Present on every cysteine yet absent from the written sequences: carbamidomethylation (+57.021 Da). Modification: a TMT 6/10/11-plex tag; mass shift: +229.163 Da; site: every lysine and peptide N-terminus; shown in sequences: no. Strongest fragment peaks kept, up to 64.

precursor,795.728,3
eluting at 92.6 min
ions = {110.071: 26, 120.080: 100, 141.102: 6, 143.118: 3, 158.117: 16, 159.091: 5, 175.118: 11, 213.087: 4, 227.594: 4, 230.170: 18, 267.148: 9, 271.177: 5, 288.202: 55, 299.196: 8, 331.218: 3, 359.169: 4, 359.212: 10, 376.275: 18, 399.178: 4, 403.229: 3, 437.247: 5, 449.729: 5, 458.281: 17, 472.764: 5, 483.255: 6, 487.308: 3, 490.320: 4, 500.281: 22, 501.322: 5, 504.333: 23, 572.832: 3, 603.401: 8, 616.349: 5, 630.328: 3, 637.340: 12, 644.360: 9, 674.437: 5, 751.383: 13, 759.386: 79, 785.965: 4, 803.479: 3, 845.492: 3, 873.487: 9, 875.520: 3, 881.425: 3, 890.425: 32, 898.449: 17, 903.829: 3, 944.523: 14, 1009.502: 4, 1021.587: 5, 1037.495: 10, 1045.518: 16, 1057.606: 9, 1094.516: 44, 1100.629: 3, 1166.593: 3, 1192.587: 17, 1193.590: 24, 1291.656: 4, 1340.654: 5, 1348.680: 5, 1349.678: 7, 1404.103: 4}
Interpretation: EVWDMFGVFFFNHPDLR
Confidence in the match: very high
Chemical formula: C112[13C]4H158N25[15N]O27S | Monoisotopic mass: 2384.1615 Da | Backbone bonds with an ion: 16 of 16 | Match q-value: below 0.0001 | Order taken from the database: none
Identified fragments: Imm-F 120.080, b4 759.386, y2 288.202, b7 1094.516, b5 890.425, Imm-H 110.071, b8 1193.590, y4 500.281, cleaved tag 230.170, b2 458.281, y9 1192.587, y7 898.449, y8 1045.518, y6 751.383, y5 637.340, y1 175.118, b6 1037.495, b1 359.212, b3 644.360, y11 iso1 1349.678, y4-NH3 483.255, b9 1340.654, Imm-W 159.091, y11 1348.680, y2-NH3 271.177, y7²⁺ 449.729, int FNH 399.178, a6 1009.502, y10 1291.656, int PD 213.087, a1 331.218, y3 403.229, y7-NH3 881.425

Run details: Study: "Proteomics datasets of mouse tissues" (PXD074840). Biological source: Mus musculus. Experimental condition: strain: C57BL/6N; sex: male and female mixed in TMT set. The proteins were cleaved with trypsin. Tandem mass spectra were obtained on Orbitrap Exploris 240 by means of HCD fragmentation.